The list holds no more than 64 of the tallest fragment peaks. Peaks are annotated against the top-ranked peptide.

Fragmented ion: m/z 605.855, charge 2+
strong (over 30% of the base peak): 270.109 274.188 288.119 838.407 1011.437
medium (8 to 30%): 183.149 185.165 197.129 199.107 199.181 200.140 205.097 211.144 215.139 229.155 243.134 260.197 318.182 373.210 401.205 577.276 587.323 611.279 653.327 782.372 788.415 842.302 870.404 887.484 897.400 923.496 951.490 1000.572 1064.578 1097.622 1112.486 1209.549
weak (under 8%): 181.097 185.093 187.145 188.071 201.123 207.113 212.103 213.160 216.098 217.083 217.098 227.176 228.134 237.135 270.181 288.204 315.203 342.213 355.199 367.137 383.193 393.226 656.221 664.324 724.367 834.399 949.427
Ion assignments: 183.15 is a2+; 211.14 is b2+; 260.20 is y2+; 788.42 is y7+; 887.48 is y8+; 1000.57 is y9+; 1097.62 is y10+
Candidates:
1) IPIVTNPESLK | probable
Monoisotopic mass: 1209.6969 Da | Share of listed intensity explained: 10% | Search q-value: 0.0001

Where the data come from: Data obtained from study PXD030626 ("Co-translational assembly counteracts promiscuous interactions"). Sample origin: Saccharomyces cerevisiae. Conditions of this sample: material: affinity pull-down eluate. Protease: trypsin. MS used: Orbitrap Fusion Lumos. The peak lists were processed by MaxQuant, which moves fragments of known charge to their 1+ m/z.